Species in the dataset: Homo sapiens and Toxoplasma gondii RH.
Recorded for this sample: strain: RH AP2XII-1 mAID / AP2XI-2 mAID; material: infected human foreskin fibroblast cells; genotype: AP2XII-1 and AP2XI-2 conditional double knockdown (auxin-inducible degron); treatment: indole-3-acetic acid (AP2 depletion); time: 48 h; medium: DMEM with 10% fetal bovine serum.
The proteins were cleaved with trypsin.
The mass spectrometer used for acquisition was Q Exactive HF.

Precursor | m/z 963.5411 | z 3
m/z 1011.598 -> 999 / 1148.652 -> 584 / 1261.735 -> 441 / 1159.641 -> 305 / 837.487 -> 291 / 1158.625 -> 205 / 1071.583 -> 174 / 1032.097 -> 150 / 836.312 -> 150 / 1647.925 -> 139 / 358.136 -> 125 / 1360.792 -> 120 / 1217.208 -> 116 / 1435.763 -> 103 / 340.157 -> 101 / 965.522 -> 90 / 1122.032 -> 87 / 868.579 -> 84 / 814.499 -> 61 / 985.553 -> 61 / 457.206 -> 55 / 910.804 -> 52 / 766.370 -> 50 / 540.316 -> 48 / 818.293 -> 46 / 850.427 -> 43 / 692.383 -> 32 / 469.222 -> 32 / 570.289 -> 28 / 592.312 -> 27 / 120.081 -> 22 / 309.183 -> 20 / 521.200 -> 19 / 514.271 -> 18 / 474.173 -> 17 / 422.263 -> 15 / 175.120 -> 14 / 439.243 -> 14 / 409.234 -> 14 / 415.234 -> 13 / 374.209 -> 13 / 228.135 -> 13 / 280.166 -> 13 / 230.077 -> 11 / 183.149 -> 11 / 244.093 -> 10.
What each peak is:
  120.081 immonium F
  175.120 y1
  228.135 QV internal
  230.077 b2
  244.093 DQ internal
  358.136 b3
  415.234 IGPF internal
  457.206 b4
  570.289 b5
  1011.598 y9
  1148.652 y10
  1261.735 y11
  1360.792 y12
Peptide candidates:
  NDQVLGSIGPFLSSLVLHPTGVQLLQR (0.90)
Modified residues: none; Chemical formula: C130H214N36O38; Calculated monoisotopic mass: 2887.5920 Da; Mass error: +3.3 ppm; Matched intensity: 48%; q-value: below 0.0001